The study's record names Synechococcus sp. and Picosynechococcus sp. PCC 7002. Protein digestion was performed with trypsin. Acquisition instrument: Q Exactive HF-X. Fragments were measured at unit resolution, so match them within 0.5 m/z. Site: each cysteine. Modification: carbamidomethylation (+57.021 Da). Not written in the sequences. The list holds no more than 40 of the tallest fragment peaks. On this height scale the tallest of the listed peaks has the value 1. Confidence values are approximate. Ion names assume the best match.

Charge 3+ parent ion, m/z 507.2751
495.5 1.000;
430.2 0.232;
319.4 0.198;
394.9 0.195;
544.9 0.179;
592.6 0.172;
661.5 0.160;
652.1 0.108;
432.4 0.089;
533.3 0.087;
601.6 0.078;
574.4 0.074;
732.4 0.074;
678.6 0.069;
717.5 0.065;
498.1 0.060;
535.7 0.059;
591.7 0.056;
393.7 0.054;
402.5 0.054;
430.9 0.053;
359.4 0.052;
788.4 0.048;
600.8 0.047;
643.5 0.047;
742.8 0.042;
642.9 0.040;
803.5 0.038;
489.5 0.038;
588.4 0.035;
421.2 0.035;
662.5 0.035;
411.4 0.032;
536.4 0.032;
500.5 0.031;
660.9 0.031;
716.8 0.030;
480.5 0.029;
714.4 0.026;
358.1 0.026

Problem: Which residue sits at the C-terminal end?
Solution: Lysine (K)

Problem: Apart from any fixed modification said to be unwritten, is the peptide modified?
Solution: No modifications to list.

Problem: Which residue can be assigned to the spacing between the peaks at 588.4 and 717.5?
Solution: With a residue mass of 129.0, glutamate (E) matches the gap of 129.1.

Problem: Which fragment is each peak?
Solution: {"319.4": "y3 +TAK", "432.4": "y4 +L", "533.3": "y5 +T", "661.5": "y6 +Q", "803.5": "y8 +AA", "402.5": "y8(2+)", "588.4": "b6", "717.5": "b7 +E", "788.4": "b8 +A", "394.9": "b8(2+)", "430.2": "b9(2+) +A", "544.9": "b11(2+) +QT", "652.1": "b13(2+) +LT", "592.6": "b12-H2O(2+)", "662.5": "y6+i"}

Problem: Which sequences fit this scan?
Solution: QGAFALEAAQTLTAK (0.99)

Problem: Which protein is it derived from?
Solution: C-phycocyanin subunit alpha (cpcA, P03943, Picosynechococcus sp.), residues 33 to 47.

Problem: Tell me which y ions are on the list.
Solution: y3, y4, y5, y6 and y8.

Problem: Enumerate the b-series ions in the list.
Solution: b6, b7, b8, b9, b11 and b13.

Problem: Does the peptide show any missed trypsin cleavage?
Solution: No missed cleavages.